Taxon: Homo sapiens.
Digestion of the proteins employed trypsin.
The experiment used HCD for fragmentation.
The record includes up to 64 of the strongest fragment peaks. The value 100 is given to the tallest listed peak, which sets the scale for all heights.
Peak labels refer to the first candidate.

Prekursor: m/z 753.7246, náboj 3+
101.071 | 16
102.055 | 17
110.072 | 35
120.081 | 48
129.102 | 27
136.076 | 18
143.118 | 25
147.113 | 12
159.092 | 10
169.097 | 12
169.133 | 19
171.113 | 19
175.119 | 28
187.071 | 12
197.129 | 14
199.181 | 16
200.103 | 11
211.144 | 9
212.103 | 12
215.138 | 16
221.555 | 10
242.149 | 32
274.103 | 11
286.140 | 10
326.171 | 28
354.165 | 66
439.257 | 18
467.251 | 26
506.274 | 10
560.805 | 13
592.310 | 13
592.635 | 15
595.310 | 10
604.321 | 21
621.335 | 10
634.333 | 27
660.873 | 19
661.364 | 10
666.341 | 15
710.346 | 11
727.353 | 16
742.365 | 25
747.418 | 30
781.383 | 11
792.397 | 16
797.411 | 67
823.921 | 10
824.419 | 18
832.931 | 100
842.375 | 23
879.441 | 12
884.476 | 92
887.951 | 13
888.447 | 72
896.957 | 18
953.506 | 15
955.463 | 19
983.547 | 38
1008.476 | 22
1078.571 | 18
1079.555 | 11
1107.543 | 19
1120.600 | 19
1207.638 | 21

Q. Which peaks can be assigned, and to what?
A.
* 101.071 = Q immonium
* 102.055 = E immonium
* 110.072 = H immonium
* 175.119 = y1
* 187.071 = GE internal
* 200.103 = QA internal
* 242.149 = LQ internal
* 274.103 = SGE internal
* 326.171 = a3
* 354.165 = b3
* 439.257 = a4
* 467.251 = b4
* 506.274 = y4
* 560.805 = y9 2+
* 595.310 = b5
* 604.321 = y10 2+
* 634.333 = y5
* 666.341 = b6
* 747.418 = y6
* 792.397 = b8-H2O
* 797.411 = y14 2+
* 823.921 = y15-H2O 2+
* 824.419 = y15-NH3 2+
* 832.931 = y15 2+
* 884.476 = y7
* 887.951 = y16-H2O 2+
* 888.447 = y16-NH3 2+
* 896.957 = y16 2+
* 953.506 = y17 2+
* 983.547 = y8
* 1120.600 = y9
* 1207.638 = y10

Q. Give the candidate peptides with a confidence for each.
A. [Gln->pyro-Glu]-QEILQASGELSHVHIQSMLR, probability 0.99

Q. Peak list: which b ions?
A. b3, b4, b5 and b6.